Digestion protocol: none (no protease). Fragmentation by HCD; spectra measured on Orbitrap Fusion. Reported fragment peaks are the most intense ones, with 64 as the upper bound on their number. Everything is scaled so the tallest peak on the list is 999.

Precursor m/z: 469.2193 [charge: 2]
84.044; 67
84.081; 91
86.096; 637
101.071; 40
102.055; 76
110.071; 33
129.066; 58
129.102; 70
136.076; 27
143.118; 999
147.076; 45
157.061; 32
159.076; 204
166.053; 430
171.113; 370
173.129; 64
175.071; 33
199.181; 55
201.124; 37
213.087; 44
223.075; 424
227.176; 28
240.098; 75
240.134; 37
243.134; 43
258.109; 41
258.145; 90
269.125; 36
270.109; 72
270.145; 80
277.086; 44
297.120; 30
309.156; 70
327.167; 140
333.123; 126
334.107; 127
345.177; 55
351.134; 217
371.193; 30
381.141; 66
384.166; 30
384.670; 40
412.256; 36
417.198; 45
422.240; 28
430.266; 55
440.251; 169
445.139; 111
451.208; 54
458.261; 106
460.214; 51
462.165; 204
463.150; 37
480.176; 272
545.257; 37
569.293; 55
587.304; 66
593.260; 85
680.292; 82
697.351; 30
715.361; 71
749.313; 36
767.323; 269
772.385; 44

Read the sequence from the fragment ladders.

The neutral mass is 936.424 Da for the 2+ precursor at m/z 469.2193.

Starting from water plus a proton (19.018), the y series reads from the C-terminus:
y1 166.053: +147.035 = M(+15.99)
y2 223.075: +57.022 = G
y3 351.134: +128.059 = Q
y4 480.176: +129.042 = E
y5 593.260: +113.084 = L/I
y6 680.292: +87.032 = S
y7 767.323: +87.031 = S
Taking the last y ion from MH+ leaves 170.11 = tentatively A + V, or G + L/I, order unknown

The b ions, taken from the N-terminus, build up from a proton (1.007):
b2 171.113: +170.106 = tentatively A + V, or G + L/I, order unknown
b3 258.145: +87.032 = S
b4 345.177: +87.032 = S
b5 458.261: +113.084 = L/I
b6 587.304: +129.043 = E
b7 715.361: +128.057 = Q
b8 772.385: +57.024 = G
The last b ion falls 147.04 short of MH+ minus water, which corresponds to M(+15.99)

Result: <gap 170.106>SSLEQGM[Oxidation], incomplete where a mass is shown. Each L may be isoleucine.

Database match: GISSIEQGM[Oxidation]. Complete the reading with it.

GI accounts for the 170.106 gap (calc. 170.106).
Its calculated mass is 936.422 Da, and the precursor gives 936.424.

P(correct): 99%
Assignments: {"166.053": "y1", "223.075": "y2", "351.134": "y3", "480.176": "y4", "593.260": "y5", "680.292": "y6", "767.323": "y7", "171.113": "b2", "258.145": "b3", "345.177": "b4", "458.261": "b5", "587.304": "b6", "715.361": "b7", "772.385": "b8", "159.076": "y2-CH4SO", "333.123": "y3-H2O", "334.107": "y3-NH3", "462.165": "y4-H2O", "463.150": "y4-NH3", "749.313": "y7-H2O", "240.134": "b3-H2O", "327.167": "b4-H2O", "440.251": "b5-H2O", "569.293": "b6-H2O", "697.351": "b7-H2O", "143.118": "a2", "430.266": "a5", "460.214": "p-H2O^2", "147.076": "internal-SS-CO", "157.061": "internal-SS-H2O", "173.129": "internal-IS-CO", "175.071": "internal-SS", "201.124": "internal-IS", "240.098": "internal-EQ-H2O", "243.134": "internal-IE", "258.109": "internal-EQ", "371.193": "internal-IEQ", "417.198": "internal-SSIE", "84.044": "imm(E-H2O)", "86.096": "imm(L/I)", "101.071": "imm(Q)", "102.055": "imm(E)"}